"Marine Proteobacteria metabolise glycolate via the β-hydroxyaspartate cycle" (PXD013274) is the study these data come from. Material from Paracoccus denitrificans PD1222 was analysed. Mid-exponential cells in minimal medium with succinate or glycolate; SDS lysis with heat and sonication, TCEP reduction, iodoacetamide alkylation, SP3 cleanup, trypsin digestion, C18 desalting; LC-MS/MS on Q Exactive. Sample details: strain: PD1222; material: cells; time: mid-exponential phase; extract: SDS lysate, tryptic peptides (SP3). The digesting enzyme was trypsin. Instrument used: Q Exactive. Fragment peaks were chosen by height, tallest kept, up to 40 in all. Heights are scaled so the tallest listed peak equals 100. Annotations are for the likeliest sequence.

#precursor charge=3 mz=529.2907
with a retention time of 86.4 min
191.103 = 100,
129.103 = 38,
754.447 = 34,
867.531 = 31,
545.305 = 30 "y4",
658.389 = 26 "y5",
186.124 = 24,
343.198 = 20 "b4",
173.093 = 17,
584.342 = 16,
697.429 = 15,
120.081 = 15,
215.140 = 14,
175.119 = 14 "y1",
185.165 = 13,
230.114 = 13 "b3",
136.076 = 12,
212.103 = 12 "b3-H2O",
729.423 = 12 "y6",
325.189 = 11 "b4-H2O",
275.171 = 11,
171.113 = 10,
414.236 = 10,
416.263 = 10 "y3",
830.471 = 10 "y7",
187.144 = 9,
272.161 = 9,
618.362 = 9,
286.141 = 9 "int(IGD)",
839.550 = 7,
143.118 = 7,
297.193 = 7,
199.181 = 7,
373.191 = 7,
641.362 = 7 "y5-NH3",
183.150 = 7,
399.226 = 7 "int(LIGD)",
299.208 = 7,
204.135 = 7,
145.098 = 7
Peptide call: GATLIGDGATALEQIR (very high, 99%)
Formula: C67H116N20O24 | Precursor mass error: +2.0 ppm | Bond coverage: 8 of 15 | Organism: Paracoccus denitrificans | Observed mass: 1584.850 Da | Stretches of unproven order: G1-T3, I5-A9, Q14-I15
Probable co-eluting peptide: GKLDGLLGLTA (2+, m/z 529.32): b2 186.124, y2 191.103, b3 299.208, b4 414.236, b6 584.342, b7 697.429, b8 754.447, b9 867.531